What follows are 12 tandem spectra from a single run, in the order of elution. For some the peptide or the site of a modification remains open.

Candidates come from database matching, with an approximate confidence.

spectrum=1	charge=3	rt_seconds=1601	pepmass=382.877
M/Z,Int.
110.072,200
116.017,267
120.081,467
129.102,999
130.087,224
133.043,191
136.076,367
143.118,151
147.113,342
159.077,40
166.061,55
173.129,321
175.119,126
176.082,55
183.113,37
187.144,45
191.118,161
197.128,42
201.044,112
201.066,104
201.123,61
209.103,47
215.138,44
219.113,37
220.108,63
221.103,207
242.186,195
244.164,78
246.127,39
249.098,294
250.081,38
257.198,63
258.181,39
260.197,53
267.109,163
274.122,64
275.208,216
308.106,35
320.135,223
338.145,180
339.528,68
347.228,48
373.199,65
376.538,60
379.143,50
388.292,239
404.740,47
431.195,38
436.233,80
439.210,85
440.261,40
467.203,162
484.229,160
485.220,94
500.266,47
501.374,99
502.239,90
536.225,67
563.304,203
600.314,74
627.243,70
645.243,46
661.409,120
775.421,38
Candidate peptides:
1) EHAFC[Carbamidomethyl]ILKK via the M+1 peak (99%)
Molecular formula: C52H84N14O13S
Fragment assignments: 147.113 -> y1 +K | 275.208 -> y2 +K | 388.292 -> y3 +L | 501.374 -> y4 +I | 661.409 -> y5 +C[Carbamidomethyl] | 404.740 -> y6 2+ +F | 440.261 -> y7 2+ +A | 339.528 -> y8 3+ +H | 267.109 -> b2 +EH | 338.145 -> b3 +A | 485.220 -> b4 +F | 645.243 -> b5 +C[Carbamidomethyl] | 500.266 -> b8 2+ +ILK | 129.102 -> y1-H2O | 130.087 -> y1-NH3 | 257.198 -> y2-H2O | 258.181 -> y2-NH3 | 249.098 -> b2-H2O | 320.135 -> b3-H2O | 467.203 -> b4-H2O | 627.243 -> b5-H2O | 376.538 -> p-H2O 3+ | 379.143 -> int. AFC[Carbamidomethyl] | 110.072 -> immonium H | 120.081 -> immonium F | 133.043 -> immonium C(cam)

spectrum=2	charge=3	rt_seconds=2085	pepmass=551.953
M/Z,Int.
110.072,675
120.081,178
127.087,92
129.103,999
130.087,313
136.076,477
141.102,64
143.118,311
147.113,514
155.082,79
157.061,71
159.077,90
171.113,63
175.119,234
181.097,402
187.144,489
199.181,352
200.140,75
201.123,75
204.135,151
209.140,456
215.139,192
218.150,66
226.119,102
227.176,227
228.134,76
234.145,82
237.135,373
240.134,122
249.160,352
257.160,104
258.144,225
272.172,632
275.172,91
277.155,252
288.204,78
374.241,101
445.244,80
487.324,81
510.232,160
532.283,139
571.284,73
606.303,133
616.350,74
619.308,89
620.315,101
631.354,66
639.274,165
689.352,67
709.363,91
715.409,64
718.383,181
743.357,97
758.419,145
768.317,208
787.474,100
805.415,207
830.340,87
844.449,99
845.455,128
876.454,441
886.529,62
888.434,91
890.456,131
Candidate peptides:
1) HVASDEEVD[Carbamidomethyl]KIVQK (55%)
2) HVASDEEVDK[Carbamidomethyl]IVQK (15%)
Fragment assignments (best match): 147.113 -> y1 +K | 275.172 -> y2 +Q | 374.241 -> y3 +V | 487.324 -> y4 +I | 787.474 -> y6 +D[Carbamidomethyl]K | 886.529 -> y7 +V | 709.363 -> y12 2+ | 237.135 -> b2 +HV | 510.232 -> b5 +ASD | 639.274 -> b6 +E | 768.317 -> b7 +E | 129.103 -> y1-H2O | 130.087 -> y1-NH3 | 257.160 -> y2-H2O | 258.144 -> y2-NH3 | 209.140 -> a2 | 110.072 -> immonium H

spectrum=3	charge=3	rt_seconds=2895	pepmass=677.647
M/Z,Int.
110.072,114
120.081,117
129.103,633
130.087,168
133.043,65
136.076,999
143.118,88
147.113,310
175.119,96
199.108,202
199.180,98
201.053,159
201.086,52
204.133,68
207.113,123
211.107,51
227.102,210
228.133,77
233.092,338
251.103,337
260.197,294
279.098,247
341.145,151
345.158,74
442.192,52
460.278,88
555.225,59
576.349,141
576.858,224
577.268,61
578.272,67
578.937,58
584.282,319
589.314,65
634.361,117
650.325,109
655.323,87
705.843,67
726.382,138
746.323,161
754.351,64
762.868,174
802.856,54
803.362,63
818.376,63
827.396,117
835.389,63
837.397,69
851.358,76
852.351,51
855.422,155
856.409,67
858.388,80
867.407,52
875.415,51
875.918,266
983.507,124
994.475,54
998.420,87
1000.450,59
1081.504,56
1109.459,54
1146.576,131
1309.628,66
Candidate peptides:
1) YDPENTYYKEHEAELK via the M+2 peak (99%)
Molecular formula: C91H129N21O32
Fragment assignments: 147.113 -> y1 +K | 260.197 -> y2 +L | 460.278 -> y4 +AE | 589.314 -> y5 +E | 726.382 -> y6 +H | 855.422 -> y7 +E | 983.507 -> y8 +K | 1146.576 -> y9 +Y | 1309.628 -> y10 +Y | 655.323 -> y10 2+ | 705.843 -> y11 2+ +T | 762.868 -> y12 2+ +N | 827.396 -> y13 2+ +E | 875.918 -> y14 2+ +P | 584.282 -> y14 3+ | 279.098 -> b2 +YD | 129.103 -> y1-H2O | 130.087 -> y1-NH3 | 837.397 -> y7-H2O | 754.351 -> y12-NH3 2+ | 818.376 -> y13-H2O 2+ | 867.407 -> y14-NH3 2+ | 251.103 -> a2 | 199.108 -> int. PE-CO | 201.086 -> int. EA | 227.102 -> int. PE | 341.145 -> int. PEN | 442.192 -> int. PENT | 110.072 -> immonium H | 136.076 -> immonium Y

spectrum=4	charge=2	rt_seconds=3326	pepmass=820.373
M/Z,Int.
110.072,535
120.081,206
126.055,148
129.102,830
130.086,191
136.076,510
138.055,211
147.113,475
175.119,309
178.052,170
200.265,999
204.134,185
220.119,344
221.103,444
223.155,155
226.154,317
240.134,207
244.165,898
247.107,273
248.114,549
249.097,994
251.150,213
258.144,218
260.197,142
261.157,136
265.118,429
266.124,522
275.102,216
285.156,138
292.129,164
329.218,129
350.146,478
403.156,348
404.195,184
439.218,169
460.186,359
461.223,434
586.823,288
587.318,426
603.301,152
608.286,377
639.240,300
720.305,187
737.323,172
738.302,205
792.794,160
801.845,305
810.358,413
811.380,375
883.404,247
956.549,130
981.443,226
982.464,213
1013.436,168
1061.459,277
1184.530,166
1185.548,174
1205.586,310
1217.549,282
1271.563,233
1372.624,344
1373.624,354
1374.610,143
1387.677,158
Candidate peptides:
1) QHTSSDVFQFGC[Carbamidomethyl]PK via the M+2 peak (99%)
Molecular formula: C71H104N20O23S
Organism: Tenebrio molitor
Fragment assignments: 147.113 -> y1 +K | 244.165 -> y2 +P | 404.195 -> y3 +C[Carbamidomethyl] | 461.223 -> y4 +G | 608.286 -> y5 +F | 883.404 -> y7 +FQ | 982.464 -> y8 +V | 1184.530 -> y10 +SD | 1271.563 -> y11 +S | 1372.624 -> y12 +T | 266.124 -> b2 +QH | 129.102 -> y1-H2O | 130.086 -> y1-NH3 | 226.154 -> y2-H2O | 248.114 -> b2-H2O | 249.097 -> b2-NH3 | 350.146 -> b3-NH3 | 639.240 -> b6-NH3 | 737.323 -> b7-H2O | 738.302 -> b7-NH3 | 1013.436 -> b9-NH3 | 810.358 -> p-H2O 2+ | 110.072 -> immonium H | 120.081 -> immonium F | 1373.624 -> y12 isotope

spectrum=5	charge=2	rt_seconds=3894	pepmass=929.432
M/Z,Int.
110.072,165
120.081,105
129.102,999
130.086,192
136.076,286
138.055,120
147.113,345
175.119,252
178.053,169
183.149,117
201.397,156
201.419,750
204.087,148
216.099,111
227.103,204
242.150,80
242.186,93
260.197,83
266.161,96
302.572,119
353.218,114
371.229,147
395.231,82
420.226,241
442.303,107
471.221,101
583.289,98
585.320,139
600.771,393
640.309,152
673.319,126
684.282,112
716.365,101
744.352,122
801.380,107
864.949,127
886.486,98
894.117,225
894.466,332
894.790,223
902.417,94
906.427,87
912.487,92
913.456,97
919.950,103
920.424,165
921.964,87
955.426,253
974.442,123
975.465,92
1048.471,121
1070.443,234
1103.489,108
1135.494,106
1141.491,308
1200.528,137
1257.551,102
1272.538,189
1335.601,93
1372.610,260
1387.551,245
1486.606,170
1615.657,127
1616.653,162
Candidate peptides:
1) KLEVDMADNNSGYC[Carbamidomethyl]IK via the M+1 peak (99%)
Molecular formula: C77H125N21O28S2
Fragment assignments: 147.113 -> y1 +K | 260.197 -> y2 +I | 420.226 -> y3 +C[Carbamidomethyl] | 583.289 -> y4 +Y | 640.309 -> y5 +G | 955.426 -> y8 +NNS | 1070.443 -> y9 +D | 1141.491 -> y10 +A | 1272.538 -> y11 +M | 1387.551 -> y12 +D | 1486.606 -> y13 +V | 1615.657 -> y14 +E | 242.186 -> b2 +KL | 371.229 -> b3 +E | 585.320 -> b5 +VD | 716.365 -> b6 +M | 902.417 -> b8 +AD | 129.102 -> y1-H2O | 130.086 -> y1-NH3 | 353.218 -> b3-H2O | 1200.528 -> b11-NH3 | 600.771 -> b11-NH3 2+ | 1257.551 -> b12-NH3 | 920.424 -> p-NH3 2+ | 136.076 -> immonium Y | 1616.653 -> y14 isotope

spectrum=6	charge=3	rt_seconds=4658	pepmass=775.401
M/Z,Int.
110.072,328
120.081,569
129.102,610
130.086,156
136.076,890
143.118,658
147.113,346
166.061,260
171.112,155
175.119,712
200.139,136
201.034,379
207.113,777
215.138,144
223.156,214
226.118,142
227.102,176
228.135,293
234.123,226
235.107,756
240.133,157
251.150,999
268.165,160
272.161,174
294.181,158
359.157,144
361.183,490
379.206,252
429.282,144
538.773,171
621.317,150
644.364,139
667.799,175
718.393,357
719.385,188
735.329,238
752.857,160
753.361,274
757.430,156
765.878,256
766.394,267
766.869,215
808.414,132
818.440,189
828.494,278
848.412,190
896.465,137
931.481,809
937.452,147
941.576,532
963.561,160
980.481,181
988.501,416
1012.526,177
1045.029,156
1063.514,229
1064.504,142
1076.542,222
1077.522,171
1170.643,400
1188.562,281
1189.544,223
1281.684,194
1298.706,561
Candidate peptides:
1) AYINPELAEKEKETGNELFK via the M+1 peak (90%)
Molecular formula: C104H163N25O35
Organism: Tenebrio molitor
Fragment assignments: 147.113 -> y1 +K | 294.181 -> y2 +F | 808.414 -> y7 | 937.452 -> y8 +E | 818.440 -> y14 2+ | 931.481 -> y16 2+ +PE | 988.501 -> y17 2+ +N | 235.107 -> b2 +AY | 129.102 -> y1-H2O | 130.086 -> y1-NH3 | 207.113 -> a2 | 120.081 -> immonium F | 136.076 -> immonium Y

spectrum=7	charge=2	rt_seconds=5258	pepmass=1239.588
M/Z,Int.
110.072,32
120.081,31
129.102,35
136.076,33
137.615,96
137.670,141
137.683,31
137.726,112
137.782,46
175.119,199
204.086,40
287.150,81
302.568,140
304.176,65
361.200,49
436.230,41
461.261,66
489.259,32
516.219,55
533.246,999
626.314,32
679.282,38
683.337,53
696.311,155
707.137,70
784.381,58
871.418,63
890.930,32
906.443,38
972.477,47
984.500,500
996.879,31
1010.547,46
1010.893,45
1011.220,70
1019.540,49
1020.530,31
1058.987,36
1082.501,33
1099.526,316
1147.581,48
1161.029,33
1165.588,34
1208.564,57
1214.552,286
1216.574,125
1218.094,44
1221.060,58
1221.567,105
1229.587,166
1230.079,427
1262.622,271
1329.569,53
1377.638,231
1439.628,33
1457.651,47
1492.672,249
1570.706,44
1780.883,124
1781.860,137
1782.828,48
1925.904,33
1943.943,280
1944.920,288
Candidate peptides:
1) FRNDYPLIQDDDLSTGHQWR via the M+2 peak (99%)
Molecular formula: C109H158N32O35
Organism: Tenebrio molitor
Fragment assignments: 175.119 -> y1 +R | 361.200 -> y2 +W | 489.259 -> y3 +Q | 626.314 -> y4 +H | 683.337 -> y5 +G | 784.381 -> y6 +T | 871.418 -> y7 +S | 984.500 -> y8 +L | 1099.526 -> y9 +D | 1214.552 -> y10 +D | 1329.569 -> y11 +D | 1457.651 -> y12 +Q | 1570.706 -> y13 +I | 1780.883 -> y15 +PL | 890.930 -> y15 2+ | 1943.943 -> y16 +Y | 972.477 -> y16 2+ | 304.176 -> b2 +FR | 533.246 -> b4 +ND | 696.311 -> b5 +Y | 906.443 -> b7 +PL | 1019.540 -> b8 +I | 1147.581 -> b9 +Q | 1262.622 -> b10 +D | 1377.638 -> b11 +D | 1492.672 -> b12 +D | 1082.501 -> y9-NH3 | 1439.628 -> y12-H2O | 1925.904 -> y16-H2O | 287.150 -> b2-NH3 | 516.219 -> b4-NH3 | 679.282 -> b5-NH3 | 1229.587 -> p-H2O 2+ | 1230.079 -> p-NH3 2+ | 110.072 -> immonium H | 120.081 -> immonium F | 136.076 -> immonium Y

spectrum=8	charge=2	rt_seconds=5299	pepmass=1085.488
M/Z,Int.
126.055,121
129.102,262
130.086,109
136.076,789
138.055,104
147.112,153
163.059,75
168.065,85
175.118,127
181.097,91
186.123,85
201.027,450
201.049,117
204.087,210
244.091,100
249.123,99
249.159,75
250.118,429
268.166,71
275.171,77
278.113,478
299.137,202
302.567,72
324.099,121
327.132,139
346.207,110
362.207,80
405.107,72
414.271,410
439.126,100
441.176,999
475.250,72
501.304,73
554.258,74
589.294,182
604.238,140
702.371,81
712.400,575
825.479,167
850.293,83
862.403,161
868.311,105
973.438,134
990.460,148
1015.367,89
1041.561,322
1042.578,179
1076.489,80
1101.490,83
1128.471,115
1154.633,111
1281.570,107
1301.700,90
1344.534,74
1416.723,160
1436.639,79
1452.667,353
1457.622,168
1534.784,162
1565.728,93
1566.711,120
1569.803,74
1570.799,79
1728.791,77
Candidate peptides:
1) NYYYIGNYQQC[Carbamidomethyl]INEAQK via the M+1 peak (99%)
Molecular formula: C96H137N25O31S
Fragment assignments: 147.112 -> y1 +K | 275.171 -> y2 +Q | 346.207 -> y3 +A | 475.250 -> y4 +E | 589.294 -> y5 +N | 702.371 -> y6 +I | 862.403 -> y7 +C[Carbamidomethyl] | 990.460 -> y8 +Q | 1281.570 -> y10 +YQ | 1452.667 -> y12 +GN | 1565.728 -> y13 +I | 1728.791 -> y14 +Y | 278.113 -> b2 +NY | 441.176 -> b3 +Y | 604.238 -> b4 +Y | 129.102 -> y1-H2O | 130.086 -> y1-NH3 | 973.438 -> y8-NH3 | 1101.490 -> y9-NH3 | 250.118 -> a2 | 1076.489 -> p-NH3 2+ | 244.091 -> int. NE | 299.137 -> int. YY-CO | 327.132 -> int. YY | 136.076 -> immonium Y

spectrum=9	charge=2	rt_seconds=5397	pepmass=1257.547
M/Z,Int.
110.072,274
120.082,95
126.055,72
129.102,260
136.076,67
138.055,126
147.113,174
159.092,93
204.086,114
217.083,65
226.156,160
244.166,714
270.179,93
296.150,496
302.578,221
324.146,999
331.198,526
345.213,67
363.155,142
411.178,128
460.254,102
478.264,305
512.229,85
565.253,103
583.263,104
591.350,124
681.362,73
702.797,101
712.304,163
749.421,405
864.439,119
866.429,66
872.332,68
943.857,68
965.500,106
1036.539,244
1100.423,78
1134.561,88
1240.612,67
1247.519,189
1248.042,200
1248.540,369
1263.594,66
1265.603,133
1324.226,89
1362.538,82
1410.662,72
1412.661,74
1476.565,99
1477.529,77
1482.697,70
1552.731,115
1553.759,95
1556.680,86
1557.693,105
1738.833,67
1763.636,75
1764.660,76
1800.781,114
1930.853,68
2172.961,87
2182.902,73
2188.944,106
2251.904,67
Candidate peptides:
1) HWSTAEC[Carbamidomethyl]NNFNDATDGTIFSPK via the M+2 peak (99%)
Molecular formula: C108H154N30O38S
Organism: Tenebrio molitor
Fragment assignments: 147.113 -> y1 +K | 244.166 -> y2 +P | 331.198 -> y3 +S | 478.264 -> y4 +F | 591.350 -> y5 +I | 749.421 -> y7 +GT | 864.439 -> y8 +D | 965.500 -> y9 +T | 1036.539 -> y10 +A | 1265.603 -> y12 +ND | 1412.661 -> y13 +F | 1800.781 -> y16 +C[Carbamidomethyl]NN | 2188.944 -> y20 | 324.146 -> b2 +HW | 411.178 -> b3 +S | 512.229 -> b4 +T | 583.263 -> b5 +A | 712.304 -> b6 +E | 872.332 -> b7 +C[Carbamidomethyl] | 1100.423 -> b9 +NN | 1476.565 -> b12 +FND | 129.102 -> y1-H2O | 226.156 -> y2-H2O | 460.254 -> y4-H2O | 565.253 -> b5-H2O | 2251.904 -> b20-NH3 | 296.150 -> a2 | 1248.042 -> p-NH3 2+ | 217.083 -> int. TD | 110.072 -> immonium H | 120.082 -> immonium F | 159.092 -> immonium W | 1248.540 -> p-NH3 2+ isotope

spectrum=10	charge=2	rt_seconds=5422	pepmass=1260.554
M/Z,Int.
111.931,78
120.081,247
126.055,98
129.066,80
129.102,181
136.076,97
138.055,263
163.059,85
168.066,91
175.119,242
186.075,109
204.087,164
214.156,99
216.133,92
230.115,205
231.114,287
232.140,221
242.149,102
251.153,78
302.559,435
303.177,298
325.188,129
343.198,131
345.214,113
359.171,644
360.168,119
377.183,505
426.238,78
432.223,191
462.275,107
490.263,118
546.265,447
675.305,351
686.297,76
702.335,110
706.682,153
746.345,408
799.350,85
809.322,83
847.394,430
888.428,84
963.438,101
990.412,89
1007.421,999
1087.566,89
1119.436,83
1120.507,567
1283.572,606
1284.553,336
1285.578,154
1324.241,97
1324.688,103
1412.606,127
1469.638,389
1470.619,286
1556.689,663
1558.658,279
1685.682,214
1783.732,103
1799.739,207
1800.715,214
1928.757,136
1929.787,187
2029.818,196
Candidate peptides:
1) FTQITENESGEYIC[Carbamidomethyl]TAENEAGR via the M+1 peak (99%)
Molecular formula: C104H159N29O42S
Organism: Tenebrio molitor
Fragment assignments: 175.119 -> y1 +R | 232.140 -> y2 +G | 303.177 -> y3 +A | 432.223 -> y4 +E | 546.265 -> y5 +N | 675.305 -> y6 +E | 746.345 -> y7 +A | 847.394 -> y8 +T | 1007.421 -> y9 +C[Carbamidomethyl] | 1120.507 -> y10 +I | 1283.572 -> y11 +Y | 1412.606 -> y12 +E | 1469.638 -> y13 +G | 1556.689 -> y14 +S | 1685.682 -> y15 +E | 1799.739 -> y16 +N | 1928.757 -> y17 +E | 2029.818 -> y18 +T | 377.183 -> b3 +FTQ | 490.263 -> b4 +I | 963.438 -> b8 | 990.412 -> y9-NH3 | 231.114 -> b2-H2O | 359.171 -> b3-H2O | 702.335 -> b6-H2O | 129.066 -> int. AG | 214.156 -> int. QI-CO | 230.115 -> int. TQ | 242.149 -> int. QI | 325.188 -> int. TQI-H2O | 343.198 -> int. TQI | 120.081 -> immonium F | 136.076 -> immonium Y

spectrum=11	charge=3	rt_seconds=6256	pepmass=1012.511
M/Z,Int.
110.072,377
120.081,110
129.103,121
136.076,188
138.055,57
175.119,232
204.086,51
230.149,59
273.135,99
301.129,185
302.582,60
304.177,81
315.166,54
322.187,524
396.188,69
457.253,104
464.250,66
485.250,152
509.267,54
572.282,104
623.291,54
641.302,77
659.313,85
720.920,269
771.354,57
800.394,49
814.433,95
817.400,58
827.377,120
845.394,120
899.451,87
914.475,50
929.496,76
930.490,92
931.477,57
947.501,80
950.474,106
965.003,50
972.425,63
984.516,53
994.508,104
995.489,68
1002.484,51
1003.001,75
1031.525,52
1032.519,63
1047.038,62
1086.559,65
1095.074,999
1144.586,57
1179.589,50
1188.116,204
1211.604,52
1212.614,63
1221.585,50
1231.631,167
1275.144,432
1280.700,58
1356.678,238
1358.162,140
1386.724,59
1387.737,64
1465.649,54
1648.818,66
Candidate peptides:
1) LAHYSSWPYTSQGDVFSPRPELNIIR via the M+2 peak (90%)
Molecular formula: C139H205N37O40
Fragment assignments: 175.119 -> y1 +R | 720.920 -> y12 2+ | 965.003 -> y17 2+ | 1095.074 -> y19 2+ +PY | 1188.116 -> y20 2+ +W | 1231.631 -> y21 2+ +S | 1275.144 -> y22 2+ +S | 1356.678 -> y23 2+ +Y | 950.474 -> y24 3+ +H | 322.187 -> b3 +LAH | 485.250 -> b4 +Y | 572.282 -> b5 +S | 659.313 -> b6 +S | 845.394 -> b7 +W | 1086.559 -> y19-NH3 2+ | 1179.589 -> y20-NH3 2+ | 304.177 -> b3-H2O | 641.302 -> b6-H2O | 827.377 -> b7-H2O | 457.253 -> a4 | 817.400 -> a7 | 273.135 -> int. HY-CO | 301.129 -> int. HY | 110.072 -> immonium H | 120.081 -> immonium F | 136.076 -> immonium Y

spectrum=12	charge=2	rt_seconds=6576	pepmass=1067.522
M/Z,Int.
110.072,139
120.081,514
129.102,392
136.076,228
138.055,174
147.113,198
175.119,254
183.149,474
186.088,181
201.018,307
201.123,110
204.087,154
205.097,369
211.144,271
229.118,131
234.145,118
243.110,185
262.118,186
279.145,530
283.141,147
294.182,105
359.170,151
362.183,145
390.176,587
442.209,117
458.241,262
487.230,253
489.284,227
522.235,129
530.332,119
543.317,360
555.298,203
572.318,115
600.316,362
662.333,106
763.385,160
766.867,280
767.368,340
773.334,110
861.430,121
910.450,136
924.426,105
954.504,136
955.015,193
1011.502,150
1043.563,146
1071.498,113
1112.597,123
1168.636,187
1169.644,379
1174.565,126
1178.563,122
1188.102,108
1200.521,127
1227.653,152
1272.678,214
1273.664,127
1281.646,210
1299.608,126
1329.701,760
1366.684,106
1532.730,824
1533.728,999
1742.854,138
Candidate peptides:
1) FGGQPIPGGFYTFTAEEVSK via the M+2 peak (99%)
Molecular formula: C100H142N22O30
Organism: Tenebrio molitor
Fragment assignments: 147.113 -> y1 +K | 234.145 -> y2 +S | 662.333 -> y6 | 763.385 -> y7 +T | 910.450 -> y8 +F | 1011.502 -> y9 +T | 1174.565 -> y10 +Y | 1532.730 -> y14 | 766.867 -> y14 2+ | 1742.854 -> y16 +PI | 205.097 -> b2 +FG | 262.118 -> b3 +G | 390.176 -> b4 +Q | 487.230 -> b5 +P | 600.316 -> b6 +I | 129.102 -> y1-H2O | 362.183 -> a4 | 572.318 -> a6 | 243.110 -> int. GGQ | 283.141 -> int. GQP | 359.170 -> int. PGGF | 522.235 -> int. PGGFY | 120.081 -> immonium F | 136.076 -> immonium Y | 767.368 -> y14 2+ isotope | 1533.728 -> y14 isotope

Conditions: Sample species: Tenebrio molitor. Gonad proteins digested to peptides; EASY-nLC 1200 with C18 trap and 15 cm analytical column, 120-min gradient, Q Exactive HF, data-dependent acquisition. Sample conditions: material: ovary; time: 1 days post-eclosion. Peptides were produced with trypsin as the protease. MS/MS on Q Exactive HF, fragmentation by HCD.